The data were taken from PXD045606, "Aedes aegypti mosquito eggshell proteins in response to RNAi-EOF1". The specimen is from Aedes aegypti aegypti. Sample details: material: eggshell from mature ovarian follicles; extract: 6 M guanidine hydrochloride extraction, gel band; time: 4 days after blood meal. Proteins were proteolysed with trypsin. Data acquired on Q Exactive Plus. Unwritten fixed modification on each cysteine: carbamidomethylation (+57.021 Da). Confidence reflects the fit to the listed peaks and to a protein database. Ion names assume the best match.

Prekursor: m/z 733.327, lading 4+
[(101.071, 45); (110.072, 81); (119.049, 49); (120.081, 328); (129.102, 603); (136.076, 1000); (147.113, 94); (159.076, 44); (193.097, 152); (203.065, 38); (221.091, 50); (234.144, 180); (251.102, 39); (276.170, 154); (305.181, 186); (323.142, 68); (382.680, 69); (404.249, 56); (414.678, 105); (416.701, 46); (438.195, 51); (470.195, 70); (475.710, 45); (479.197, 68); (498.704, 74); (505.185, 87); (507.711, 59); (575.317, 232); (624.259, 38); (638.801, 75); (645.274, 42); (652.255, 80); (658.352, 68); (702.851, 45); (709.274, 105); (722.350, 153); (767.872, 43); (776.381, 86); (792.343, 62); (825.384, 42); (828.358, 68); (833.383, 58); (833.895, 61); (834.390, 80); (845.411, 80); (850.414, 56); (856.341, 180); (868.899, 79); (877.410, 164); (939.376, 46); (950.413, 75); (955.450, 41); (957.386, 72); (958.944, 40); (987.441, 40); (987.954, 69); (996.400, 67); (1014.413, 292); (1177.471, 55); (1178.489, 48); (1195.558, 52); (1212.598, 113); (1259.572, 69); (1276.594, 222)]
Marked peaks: 147.11 is y1+, 234.14 is y2+, 305.18 is y3+, 404.25 is y4+, 575.32 is y6+, 722.35 is y7+, 850.41 is y8+, 1276.59 is y12+, 638.80 is y12++, 702.85 is y13++, 776.38 is y14++, 833.90 is y15++, 877.41 is y16++, 958.94 is y17++, 505.19 is b4+, 652.26 is b5+, 709.27 is b6+, 856.34 is b7+, 957.39 is b8+, 479.20 is b8++, 1014.41 is b9+, 507.71 is b9++, 1177.47 is b10+, 1178.49 is b20++, 129.10 is y1-H2O+, 658.35 is y7-CH4SO+, 833.38 is y8-NH3+, 416.70 is y8-H2O++, 1212.60 is y12-CH4SO+, 1259.57 is y12-NH3+, 767.87 is y14-NH3++, 825.38 is y15-NH3++, 845.41 is y16-CH4SO++, 868.90 is y16-NH3++, 645.27 is b6-CH4SO+, 792.34 is b7-CH4SO+, 939.38 is b8-H2O+, 470.20 is b8-H2O++, 950.41 is b9-CH4SO+, 996.40 is b9-H2O+, 498.70 is b9-H2O++, 624.26 is a5+, 159.08 is TG internal, 193.10 is GY-CO internal, 203.07 is SD internal, 221.09 is GY internal, 251.10 is YS internal, 276.17 is FK internal, 101.07 is immonium Q, 110.07 is immonium H, 120.08 is immonium F, 136.08 is immonium Y, 834.39 is y15++ isotope
First choice: M(+15.99)GYHFGFTGYSDFKPNTNQM(+15.99)GNVASK
P(correct): 99%
Modifications: oxidation on M1 and oxidation on M20
Elemental formula: C129H184N34O41S2
Calculated mass: 2929.2800 Da
Bonds covered: 18 of 25
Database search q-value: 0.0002
Residues whose order the peaks leave open: M1-H4, P15-N18, G21-N22